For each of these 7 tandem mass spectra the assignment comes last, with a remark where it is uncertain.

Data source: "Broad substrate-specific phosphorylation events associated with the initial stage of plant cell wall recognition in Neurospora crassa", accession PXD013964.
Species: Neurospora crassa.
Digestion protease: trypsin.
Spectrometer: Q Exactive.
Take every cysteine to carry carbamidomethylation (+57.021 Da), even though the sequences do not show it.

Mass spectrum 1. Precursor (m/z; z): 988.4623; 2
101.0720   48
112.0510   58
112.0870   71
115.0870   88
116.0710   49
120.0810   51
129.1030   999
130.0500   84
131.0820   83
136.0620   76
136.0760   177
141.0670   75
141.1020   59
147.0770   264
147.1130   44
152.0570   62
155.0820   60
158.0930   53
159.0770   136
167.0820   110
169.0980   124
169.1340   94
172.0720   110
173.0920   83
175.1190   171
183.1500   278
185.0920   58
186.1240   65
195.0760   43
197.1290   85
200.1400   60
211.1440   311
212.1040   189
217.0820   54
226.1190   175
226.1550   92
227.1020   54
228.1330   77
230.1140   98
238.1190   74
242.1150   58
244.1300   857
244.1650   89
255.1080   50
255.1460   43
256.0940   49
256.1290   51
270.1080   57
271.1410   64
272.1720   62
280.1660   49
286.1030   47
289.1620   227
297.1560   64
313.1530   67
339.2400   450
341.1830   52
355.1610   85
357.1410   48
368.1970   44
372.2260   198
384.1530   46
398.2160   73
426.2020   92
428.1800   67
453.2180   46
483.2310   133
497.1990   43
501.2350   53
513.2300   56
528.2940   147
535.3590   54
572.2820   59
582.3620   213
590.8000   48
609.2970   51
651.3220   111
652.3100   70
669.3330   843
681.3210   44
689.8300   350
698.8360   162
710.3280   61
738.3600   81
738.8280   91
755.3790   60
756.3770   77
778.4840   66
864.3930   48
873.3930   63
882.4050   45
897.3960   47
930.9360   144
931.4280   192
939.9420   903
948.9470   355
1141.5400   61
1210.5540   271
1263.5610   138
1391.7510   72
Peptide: TAAAGAAAAHDSLKS[Phospho]PGENR as its M+1 isotope, probability 0.25; TAAAGAAAAHDS[Phospho]LKSPGENR as its M+1 isotope, probability 0.20
Ion assignments, assuming the first: y1 +R 175.1190, y2 +N 289.1620, y5 +PGE 572.2820, b2 +TA 173.0920, b3 +A 244.1300, y1-NH3 158.0930, b2-H2O 155.0820, b3-H2O 226.1190, b4-H2O 297.1560, Imm-R-NH3 112.0870

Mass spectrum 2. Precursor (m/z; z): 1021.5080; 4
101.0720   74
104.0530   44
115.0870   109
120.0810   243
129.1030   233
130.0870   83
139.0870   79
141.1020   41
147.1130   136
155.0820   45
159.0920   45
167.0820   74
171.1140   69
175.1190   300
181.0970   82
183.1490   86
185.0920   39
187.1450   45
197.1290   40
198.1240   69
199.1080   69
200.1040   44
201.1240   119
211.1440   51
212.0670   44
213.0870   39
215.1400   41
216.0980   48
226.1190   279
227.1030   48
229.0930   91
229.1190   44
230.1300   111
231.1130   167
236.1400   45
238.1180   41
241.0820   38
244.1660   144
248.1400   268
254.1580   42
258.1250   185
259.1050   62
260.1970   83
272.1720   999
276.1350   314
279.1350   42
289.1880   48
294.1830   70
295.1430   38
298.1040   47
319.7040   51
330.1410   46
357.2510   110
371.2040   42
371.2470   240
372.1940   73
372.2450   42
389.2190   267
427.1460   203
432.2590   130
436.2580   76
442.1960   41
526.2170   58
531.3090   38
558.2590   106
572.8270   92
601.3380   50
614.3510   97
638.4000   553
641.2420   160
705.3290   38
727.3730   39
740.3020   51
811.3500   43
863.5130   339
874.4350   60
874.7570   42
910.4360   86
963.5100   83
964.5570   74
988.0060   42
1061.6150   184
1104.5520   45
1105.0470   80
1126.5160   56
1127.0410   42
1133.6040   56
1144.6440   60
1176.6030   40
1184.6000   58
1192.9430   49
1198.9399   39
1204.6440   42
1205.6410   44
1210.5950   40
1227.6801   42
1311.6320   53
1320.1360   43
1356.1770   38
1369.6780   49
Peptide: QFLPESAAQTRPAGQQRPEDSAAMAVTT[Phospho]PTPQPGLPVR as its M+2 isotope, probability 0.85
Ion assignments: y1 +R 175.1190, y6 638.4000, y6^2+ 319.7040, y8 +PQ 863.5130, y8^2+ 432.2590, y9 +T 964.5570, y10 +P 1061.6150, y10^2+ 531.3090, b2 +QF 276.1350, b3 +L 389.2190, b20^2+ 1104.5520, b25^2+ 1320.1360, b26^2+ +V 1369.6780, y11-H3PO4 1144.6440, y11-H3PO4^2+ 572.8270, b2-H2O 258.1250, b2-NH3 259.1050, b3-H2O 371.2040, b3-NH3 372.1940, b23-NH3^2+ 1210.5950, b25-NH3^2+ 1311.6320, a1 101.0720, a2 248.1400, internal-PAG 226.1190, Imm-M 104.0530, Imm-F 120.0810, b20^2+ isotope 1105.0470

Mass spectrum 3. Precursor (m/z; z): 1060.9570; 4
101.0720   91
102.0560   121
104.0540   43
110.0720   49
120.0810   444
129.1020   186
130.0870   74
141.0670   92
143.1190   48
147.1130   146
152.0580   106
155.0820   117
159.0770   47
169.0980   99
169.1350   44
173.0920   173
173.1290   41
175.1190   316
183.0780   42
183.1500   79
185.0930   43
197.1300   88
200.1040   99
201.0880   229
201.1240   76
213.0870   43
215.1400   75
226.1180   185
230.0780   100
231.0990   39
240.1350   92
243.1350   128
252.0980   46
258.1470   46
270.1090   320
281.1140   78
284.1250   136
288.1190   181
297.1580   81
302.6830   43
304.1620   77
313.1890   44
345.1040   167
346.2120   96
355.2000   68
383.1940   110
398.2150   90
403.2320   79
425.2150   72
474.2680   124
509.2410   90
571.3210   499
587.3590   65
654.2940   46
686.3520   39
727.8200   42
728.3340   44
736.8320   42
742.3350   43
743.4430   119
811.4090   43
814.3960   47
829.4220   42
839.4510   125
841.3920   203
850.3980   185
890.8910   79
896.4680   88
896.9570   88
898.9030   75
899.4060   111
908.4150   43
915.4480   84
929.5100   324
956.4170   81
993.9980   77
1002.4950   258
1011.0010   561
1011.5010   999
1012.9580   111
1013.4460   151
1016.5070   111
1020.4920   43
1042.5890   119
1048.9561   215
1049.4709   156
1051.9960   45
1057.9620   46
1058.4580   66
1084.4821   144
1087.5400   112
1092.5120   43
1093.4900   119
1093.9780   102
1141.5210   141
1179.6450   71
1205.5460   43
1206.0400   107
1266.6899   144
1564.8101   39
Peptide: AESINGNQSETAEGTEIELAANDDGAVFHDEDQERPGS[Phospho]R as its M+2 isotope, probability 0.90
Ion assignments: y1 +R 175.1190, b2 +AE 201.0880, b3 +S 288.1190, y4-H3PO4 398.2150, y7-H3PO4 811.4090, y11-H3PO4^2+ 654.2940, y12-H3PO4^2+ 727.8200, y15-H3PO4^2+ 841.3920, y16-H3PO4^2+ 898.9030, y17-H3PO4^2+ 956.4170, y18-H3PO4^2+ 1013.4460, y19-H3PO4^2+ 1048.9561, y20-H3PO4^2+ 1084.4821, y22-H3PO4^2+ 1205.5460, b2-H2O 183.0780, b3-H2O 270.1090, b4-H2O 383.1940, a2 173.0920, internal-NDD 345.1040, Imm-Q 101.0720, Imm-E 102.0560, Imm-H 110.0720, Imm-F 120.0810, y16-H3PO4^2+ isotope 899.4060, y22-H3PO4^2+ isotope 1206.0400

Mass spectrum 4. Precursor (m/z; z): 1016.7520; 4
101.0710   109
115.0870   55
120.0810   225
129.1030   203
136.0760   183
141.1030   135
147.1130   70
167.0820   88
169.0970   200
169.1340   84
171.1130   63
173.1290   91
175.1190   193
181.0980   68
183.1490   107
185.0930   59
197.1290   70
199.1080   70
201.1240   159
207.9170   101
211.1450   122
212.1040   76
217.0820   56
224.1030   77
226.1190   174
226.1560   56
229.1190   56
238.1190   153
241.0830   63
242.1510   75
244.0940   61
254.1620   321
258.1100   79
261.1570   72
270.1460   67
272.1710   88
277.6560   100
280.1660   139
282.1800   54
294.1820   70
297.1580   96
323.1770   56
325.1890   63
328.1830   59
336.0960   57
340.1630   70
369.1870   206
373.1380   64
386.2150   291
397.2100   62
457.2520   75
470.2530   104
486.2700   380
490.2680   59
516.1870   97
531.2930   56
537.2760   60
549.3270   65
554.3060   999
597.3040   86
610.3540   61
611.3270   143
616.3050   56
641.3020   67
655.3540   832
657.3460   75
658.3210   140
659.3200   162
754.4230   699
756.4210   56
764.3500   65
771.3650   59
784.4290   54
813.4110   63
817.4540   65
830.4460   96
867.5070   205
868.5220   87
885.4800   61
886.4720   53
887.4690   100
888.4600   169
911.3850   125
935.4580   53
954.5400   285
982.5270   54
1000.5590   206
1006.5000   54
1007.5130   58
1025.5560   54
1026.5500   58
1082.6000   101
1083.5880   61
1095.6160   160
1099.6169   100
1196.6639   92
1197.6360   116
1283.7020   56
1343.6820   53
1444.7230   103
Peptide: KPATMSTLGIVEDTPAS[Phospho]PTLGPSYLQEDGASLVTPAPNR as its M+2 isotope, probability 0.60; KPATMSTLGIVEDT[Phospho]PASPTLGPSYLQEDGASLVTPAPNR as its M+2 isotope, probability 0.20; KPATMSTLGIVEDTPASPT[Phospho]LGPSYLQEDGASLVTPAPNR as its M+2 isotope, probability 0.10; KPATMSTLGIVEDTPASPTLGPS[Phospho]YLQEDGASLVTPAPNR as its M+2 isotope, probability 0.05
Ion assignments, assuming the first: y1 +R 175.1190, y3 +PN 386.2150, y4 +A 457.2520, y5 +P 554.3060, y5^2+ 277.6560, y6 +T 655.3540, y6^2+ 328.1830, y7 +V 754.4230, y8 +L 867.5070, y9 +S 954.5400, y11 +GA 1082.6000, y12 +D 1197.6360, b2 +KP 226.1560, b6 616.3050, b8 +TL 830.4460, b9 +G 887.4690, b10 +I 1000.5590, b11 +V 1099.6169, b13 +ED 1343.6820, b14 +T 1444.7230, y3-NH3 369.1870, y5-NH3 537.2760, b3-NH3 280.1660, b8-NH3 813.4110, internal-PA-CO 141.1030, internal-PS-H2O 167.0820, internal-PA 169.0970, internal-LG 171.1130, internal-SL-CO 173.1290, internal-TP-H2O 181.0980, internal-PS 185.0930, internal-TP 199.1080, internal-SL 201.1240, internal-PN 212.1040, internal-DT 217.0820, internal-VE 229.1190, internal-LQ 242.1510, internal-DGA 244.0940, internal-QE 258.1100, internal-PAT 270.1460, internal-PAS[Phospho] 336.0960, internal-QED 373.1380, Imm-Q 101.0710, Imm-Y 136.0760

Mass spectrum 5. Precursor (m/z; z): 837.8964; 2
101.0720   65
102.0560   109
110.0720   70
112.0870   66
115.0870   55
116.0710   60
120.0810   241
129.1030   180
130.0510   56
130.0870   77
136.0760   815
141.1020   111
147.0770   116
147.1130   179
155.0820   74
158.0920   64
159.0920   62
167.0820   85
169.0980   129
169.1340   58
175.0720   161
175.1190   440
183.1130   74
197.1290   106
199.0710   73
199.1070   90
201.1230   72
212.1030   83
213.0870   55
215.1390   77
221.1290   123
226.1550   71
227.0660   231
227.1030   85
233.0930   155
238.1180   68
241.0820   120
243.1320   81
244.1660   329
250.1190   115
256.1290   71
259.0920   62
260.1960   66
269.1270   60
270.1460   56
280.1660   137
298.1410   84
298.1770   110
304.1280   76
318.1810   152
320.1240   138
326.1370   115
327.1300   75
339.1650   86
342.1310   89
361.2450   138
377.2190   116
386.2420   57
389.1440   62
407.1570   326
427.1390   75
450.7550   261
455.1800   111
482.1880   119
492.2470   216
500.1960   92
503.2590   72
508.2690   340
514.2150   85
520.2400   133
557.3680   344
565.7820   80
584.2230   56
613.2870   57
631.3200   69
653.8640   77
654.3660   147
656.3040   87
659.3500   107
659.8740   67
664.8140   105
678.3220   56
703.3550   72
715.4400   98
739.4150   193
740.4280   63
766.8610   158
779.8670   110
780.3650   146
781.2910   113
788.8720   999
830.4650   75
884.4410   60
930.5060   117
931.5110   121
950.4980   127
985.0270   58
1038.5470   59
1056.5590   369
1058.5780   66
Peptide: SSYS[Phospho]LPEDGTPVTIK as its M+1 isotope, probability 0.80
Ion assignments: y1 +K 147.1130, y2 +I 260.1960, y3 +T 361.2450, y5 +PV 557.3680, y7 +GT 715.4400, y8 +D 830.4650, y10 +PE 1056.5590, b2 +SS 175.0720, y1-H2O 129.1030, y1-NH3 130.0870, y10-H2O 1038.5470, b3-H2O 320.1240, b4-H3PO4 407.1570, b5-H3PO4 520.2400, a2 147.0770, internal-GTP-H2O 238.1180, internal-GTP 256.1290, internal-TPV-H2O 280.1660, internal-TPV 298.1770, internal-PED 342.1310, Imm-E 102.0560, Imm-Y 136.0760

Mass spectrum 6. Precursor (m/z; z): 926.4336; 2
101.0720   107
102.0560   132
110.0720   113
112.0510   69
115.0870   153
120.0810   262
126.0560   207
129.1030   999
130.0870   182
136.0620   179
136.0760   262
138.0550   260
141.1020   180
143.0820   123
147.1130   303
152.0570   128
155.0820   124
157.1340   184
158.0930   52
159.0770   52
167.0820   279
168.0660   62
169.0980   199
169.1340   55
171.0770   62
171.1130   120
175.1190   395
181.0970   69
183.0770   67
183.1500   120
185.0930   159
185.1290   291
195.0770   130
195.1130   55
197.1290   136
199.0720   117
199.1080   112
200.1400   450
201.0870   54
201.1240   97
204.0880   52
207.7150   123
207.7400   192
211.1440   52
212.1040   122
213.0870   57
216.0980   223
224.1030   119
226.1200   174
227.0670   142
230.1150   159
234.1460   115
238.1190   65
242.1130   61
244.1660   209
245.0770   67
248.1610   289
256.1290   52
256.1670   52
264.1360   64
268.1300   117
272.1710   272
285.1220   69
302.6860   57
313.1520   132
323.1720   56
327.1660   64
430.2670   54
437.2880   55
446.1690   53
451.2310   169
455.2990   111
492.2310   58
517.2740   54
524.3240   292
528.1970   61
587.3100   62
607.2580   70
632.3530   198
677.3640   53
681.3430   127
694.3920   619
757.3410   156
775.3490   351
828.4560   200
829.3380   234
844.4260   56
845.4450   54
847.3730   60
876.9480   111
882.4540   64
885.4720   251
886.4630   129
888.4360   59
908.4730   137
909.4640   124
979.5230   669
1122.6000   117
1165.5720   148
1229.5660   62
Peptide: AIAKAS[Phospho]PPM[Oxidation]LPADEDTK as its M+1 isotope, probability 0.99
Ion assignments: y1 +K 147.1130, y2 +T 248.1610, y4 +ED 492.2310, y5 +D 607.2580, y7 +PA 775.3490, y8 +L 888.4360, y11 +PPM[Oxidation] 1229.5660, b2 +AI 185.1290, b3 +A 256.1670, b5 +KA 455.2990, y1-H2O 129.1030, y1-NH3 130.0870, y7-H2O 757.3410, y11-CH4SO 1165.5720, b5-H2O 437.2880, b6-H3PO4 524.3240, a2 157.1340, parent-H3PO4^2+ 876.9480, Imm-E 102.0560

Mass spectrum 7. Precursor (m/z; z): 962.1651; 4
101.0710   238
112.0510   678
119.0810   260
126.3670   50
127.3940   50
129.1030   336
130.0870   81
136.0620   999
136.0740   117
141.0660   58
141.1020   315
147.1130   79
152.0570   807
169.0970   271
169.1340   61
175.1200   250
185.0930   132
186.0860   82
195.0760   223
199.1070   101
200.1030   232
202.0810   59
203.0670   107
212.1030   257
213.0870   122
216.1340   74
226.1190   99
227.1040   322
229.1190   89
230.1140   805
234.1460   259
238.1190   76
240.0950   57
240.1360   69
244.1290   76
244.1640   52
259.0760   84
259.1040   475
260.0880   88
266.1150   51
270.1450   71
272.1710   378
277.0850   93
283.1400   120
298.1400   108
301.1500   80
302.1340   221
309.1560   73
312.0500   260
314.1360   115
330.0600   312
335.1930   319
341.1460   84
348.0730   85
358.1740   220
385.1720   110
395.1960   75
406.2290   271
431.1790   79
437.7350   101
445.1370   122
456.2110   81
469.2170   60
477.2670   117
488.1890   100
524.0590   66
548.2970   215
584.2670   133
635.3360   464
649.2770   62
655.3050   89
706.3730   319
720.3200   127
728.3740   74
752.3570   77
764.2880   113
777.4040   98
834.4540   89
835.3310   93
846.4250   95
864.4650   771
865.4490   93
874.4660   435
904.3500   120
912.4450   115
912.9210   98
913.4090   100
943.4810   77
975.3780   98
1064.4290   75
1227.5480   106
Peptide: SDVEM[Oxidation]ADASAAQTPAPESAAQTQQTDDAS[Phospho]PAASAAATSK as its M+1 isotope, probability 0.35; SDVEM[Oxidation]ADASAAQT[Phospho]PAPESAAQTQQTDDASPAASAAATSK as its M+1 isotope, probability 0.35; SDVEM[Oxidation]ADAS[Phospho]AAQTPAPESAAQTQQTDDASPAASAAATSK as its M+1 isotope, probability 0.10
Ion assignments, assuming the first: y1 +K 147.1130, y2 +S 234.1460, y3 +T 335.1930, y4 +A 406.2290, y5 +A 477.2670, y6 +A 548.2970, y7 +S 635.3360, y8 +A 706.3730, y9 +A 777.4040, y10 +P 874.4660, y10^2+ 437.7350, b2 +SD 203.0670, b3 +V 302.1340, b4 +E 431.1790, b7 +M[Oxidation]AD 764.2880, b11 1064.4290, y1-H2O 129.1030, y1-NH3 130.0870, y2-H2O 216.1340, y11-H3PO4 943.4810, b9-H2O 904.3500, b10-H2O 975.3780, internal-ASA-H2O 212.1030, internal-AAT-H2O 226.1190, internal-ASA 230.1140, internal-PAA 240.1360, internal-AAT 244.1290, internal-TPA 270.1450, internal-AQT-H2O 283.1400, internal-APE 298.1400, internal-AQT 301.1500, internal-PES 314.1360, internal-QTQ 358.1740, internal-APES 385.1720, internal-PAPE 395.1960, internal-PESAA 456.2110, internal-PESAAQ 584.2670, Imm-Q 101.0710